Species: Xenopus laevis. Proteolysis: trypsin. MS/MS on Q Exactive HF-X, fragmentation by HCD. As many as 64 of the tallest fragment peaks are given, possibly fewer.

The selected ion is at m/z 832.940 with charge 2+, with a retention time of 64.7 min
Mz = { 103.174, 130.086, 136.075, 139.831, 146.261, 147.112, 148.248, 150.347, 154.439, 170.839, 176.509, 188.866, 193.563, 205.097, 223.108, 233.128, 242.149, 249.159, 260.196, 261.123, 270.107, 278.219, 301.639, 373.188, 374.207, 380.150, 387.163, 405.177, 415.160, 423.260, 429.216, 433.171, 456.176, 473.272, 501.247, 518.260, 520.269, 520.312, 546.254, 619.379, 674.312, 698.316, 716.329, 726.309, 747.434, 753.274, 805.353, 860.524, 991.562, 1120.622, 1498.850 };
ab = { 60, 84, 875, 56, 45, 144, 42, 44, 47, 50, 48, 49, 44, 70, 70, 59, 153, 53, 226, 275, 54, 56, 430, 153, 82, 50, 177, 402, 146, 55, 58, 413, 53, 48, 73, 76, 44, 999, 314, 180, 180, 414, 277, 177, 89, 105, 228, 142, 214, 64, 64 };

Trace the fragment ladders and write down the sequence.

Neutral mass 1663.865 Da (precursor m/z 832.940, 2+).

With water plus a proton (19.018) as the starting point, the y ladder from the C-terminus reads:
y1 147.112: +128.094 = K
y2 260.196: +113.084 = L/I
y3 423.260: +163.064 = Y
y4 520.312: +97.052 = P
y5 619.379: +99.067 = V
y6 747.434: +128.055 = Q
y7 860.524: +113.090 = L/I
y8 991.562: +131.038 = M
From the final y ion to the full peptide (MH+): 673.31 = an unresolved gap

The b ladder begins at 1.007 (a proton) and is read from the N-terminus:
b? 270.107: +269.100 = an unresolved gap
b? 433.171: +163.064 = Y
b? 546.254: +113.083 = L/I
b? 674.312: +128.058 = Q
b? 805.353: +131.041 = M

Partial sequence: [269.100]YLQMLQVPYLK. Leu and Ile weigh the same, so both are written L.

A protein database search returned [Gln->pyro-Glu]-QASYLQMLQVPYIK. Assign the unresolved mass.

[Gln->pyro-Glu]-QAS accounts for the 269.100 gap (calc. 269.101).
Peptide mass: 1663.864 Da (calculated).

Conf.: 0.99
Assignments:
* 130.09 = y1-NH3
* 136.08 = immonium Y
* 147.11 = y1
* 233.13 = int PY-CO
* 242.15 = int LQ
* 260.20 = y2
* 261.12 = int PY
* 270.11 = b3
* 373.19 = int LQM
* 374.21 = int PYI
* 405.18 = a4
* 415.16 = b4-H2O
* 423.26 = y3
* 433.17 = b4
* 473.27 = int VPYI
* 501.25 = int QMLQ
* 518.26 = a5
* 520.31 = y4
* 546.25 = b5
* 619.38 = y5
* 674.31 = b6
* 747.43 = y6
* 805.35 = b7
* 860.52 = y7
* 991.56 = y8